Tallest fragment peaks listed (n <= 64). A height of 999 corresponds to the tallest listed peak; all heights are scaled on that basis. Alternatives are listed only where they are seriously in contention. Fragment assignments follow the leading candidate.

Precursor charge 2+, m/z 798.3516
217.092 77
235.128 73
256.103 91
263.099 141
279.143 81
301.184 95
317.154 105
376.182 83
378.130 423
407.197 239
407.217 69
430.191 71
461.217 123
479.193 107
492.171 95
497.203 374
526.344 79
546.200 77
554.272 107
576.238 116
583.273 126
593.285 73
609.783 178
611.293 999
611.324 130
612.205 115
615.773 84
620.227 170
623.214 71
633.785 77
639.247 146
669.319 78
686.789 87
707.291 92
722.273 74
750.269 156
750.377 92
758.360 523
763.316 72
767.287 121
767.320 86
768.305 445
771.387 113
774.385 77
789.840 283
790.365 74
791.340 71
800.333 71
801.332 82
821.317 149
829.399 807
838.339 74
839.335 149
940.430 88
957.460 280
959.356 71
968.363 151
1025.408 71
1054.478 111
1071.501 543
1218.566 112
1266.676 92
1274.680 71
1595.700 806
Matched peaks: 407.197 = y3 | 554.272 = y4 | 611.293 = y5 | 758.360 = y6 | 829.399 = y7 | 957.460 = y8 | 1071.501 = y9 | 1218.566 = y10 | 609.783 = y10++ | 263.099 = b2 | 378.130 = b3 | 639.247 = b5 | 767.287 = b6 | 838.339 = b7 | 593.285 = y5-H2O | 940.430 = y8-NH3 | 1054.478 = y9-NH3 | 750.269 = b6-NH3 | 821.317 = b7-NH3 | 968.363 = b8-NH3 | 1025.408 = b9-NH3 | 789.840 = precursor-NH3++ | 492.171 = int. DDFN
Suggested sequence: FDDFNQAFGFMTR
Est. probability: 99%
Modifications: none | Chemical formula: C73H98N18O21S | Mass error: +0.7 ppm | Intensity explained: 54% | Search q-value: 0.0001 | Protein: Putative pterin-4-alpha-carbinolamine dehydratase (CCNA_00245, B8GYB5) | Residues: 34-46 | Protein's organism: Caulobacter vibrioides

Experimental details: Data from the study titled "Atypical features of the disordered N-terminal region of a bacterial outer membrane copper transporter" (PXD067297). The biological source of the sample is Caulobacter vibrioides NA1000. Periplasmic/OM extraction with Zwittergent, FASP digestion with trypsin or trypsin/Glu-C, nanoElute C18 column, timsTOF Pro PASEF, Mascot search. Recorded for this sample: strain: NA1000; medium: PYE. The enzyme used for digestion was trypsin. Acquisition instrument: timsTOF Pro.